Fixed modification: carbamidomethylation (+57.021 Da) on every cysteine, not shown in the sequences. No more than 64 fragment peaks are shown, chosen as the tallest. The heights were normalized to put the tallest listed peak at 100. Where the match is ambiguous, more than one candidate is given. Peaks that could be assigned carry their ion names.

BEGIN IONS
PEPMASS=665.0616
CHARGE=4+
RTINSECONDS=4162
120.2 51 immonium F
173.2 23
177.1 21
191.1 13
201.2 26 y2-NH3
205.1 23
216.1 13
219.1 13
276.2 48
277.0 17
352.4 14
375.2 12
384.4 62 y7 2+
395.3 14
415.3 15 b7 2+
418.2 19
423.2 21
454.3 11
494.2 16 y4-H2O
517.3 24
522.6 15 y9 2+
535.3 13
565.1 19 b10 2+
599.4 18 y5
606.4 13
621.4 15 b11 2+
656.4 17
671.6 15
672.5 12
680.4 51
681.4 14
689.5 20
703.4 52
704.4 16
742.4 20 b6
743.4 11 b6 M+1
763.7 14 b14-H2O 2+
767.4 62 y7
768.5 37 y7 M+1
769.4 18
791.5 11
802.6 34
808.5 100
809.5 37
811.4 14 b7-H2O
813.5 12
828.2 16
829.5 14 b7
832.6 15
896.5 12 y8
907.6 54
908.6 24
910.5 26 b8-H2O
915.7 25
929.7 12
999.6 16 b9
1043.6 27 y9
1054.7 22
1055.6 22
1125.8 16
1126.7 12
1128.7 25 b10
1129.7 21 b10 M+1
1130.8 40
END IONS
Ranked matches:
- AYHEQLSVAEITNSAFEPASM(+15.99)M(+15.99)AK, 0.90
Mods: oxidation on M21 and oxidation on M22
Calculated mass: 2656.2149 Da
Share of listed intensity explained: 35%
Backbone bonds with an ion: 9 of 23
Protein's organism: Toxoplasma gondii

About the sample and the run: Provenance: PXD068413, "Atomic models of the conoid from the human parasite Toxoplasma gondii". The sample was obtained from Toxoplasma gondii. Proteins were cut into peptides with trypsin. The spectra were recorded on Orbitrap Eclipse. The fragment scans are low resolution (about ±0.5 m/z).